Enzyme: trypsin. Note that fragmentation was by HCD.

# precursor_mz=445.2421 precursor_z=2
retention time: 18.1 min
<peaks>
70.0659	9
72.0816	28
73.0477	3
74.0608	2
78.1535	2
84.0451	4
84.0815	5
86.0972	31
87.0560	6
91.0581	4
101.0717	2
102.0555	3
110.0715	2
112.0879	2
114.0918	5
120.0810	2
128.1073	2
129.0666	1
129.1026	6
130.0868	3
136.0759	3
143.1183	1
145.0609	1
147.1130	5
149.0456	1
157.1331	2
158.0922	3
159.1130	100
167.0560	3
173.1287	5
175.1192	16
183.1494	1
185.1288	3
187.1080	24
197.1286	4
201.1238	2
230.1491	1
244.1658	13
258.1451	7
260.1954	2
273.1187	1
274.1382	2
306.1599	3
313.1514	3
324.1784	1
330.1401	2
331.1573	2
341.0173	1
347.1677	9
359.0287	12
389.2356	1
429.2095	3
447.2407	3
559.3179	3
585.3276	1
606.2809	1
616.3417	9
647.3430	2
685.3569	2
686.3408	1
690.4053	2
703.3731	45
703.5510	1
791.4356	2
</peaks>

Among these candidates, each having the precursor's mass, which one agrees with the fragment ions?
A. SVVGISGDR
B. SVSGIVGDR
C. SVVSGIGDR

B, peptide SVSGIVGDR. Matched b and y ions stand at 4 for A, 8 for B and 4 for C.

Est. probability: 0.99
Labelled peaks:
y1 +R: 175.1192
y3 +GD: 347.1677
y5 +IV: 559.3179
y6 +G: 616.3417
y7 +S: 703.3731
b2 +SV: 187.1080
b3 +S: 274.1382
b4 +G: 331.1573
y1-NH3: 158.0922
y2-NH3: 273.1187
y3-NH3: 330.1401
y4-NH3: 429.2095
y7-H2O: 685.3569
y7-NH3: 686.3408
b4-H2O: 313.1514
a2: 159.1130
int. SG: 145.0609
int. SGI: 258.1451
Imm-V: 72.0816
Imm-L/I: 86.0972
Imm-R-NH3: 112.0879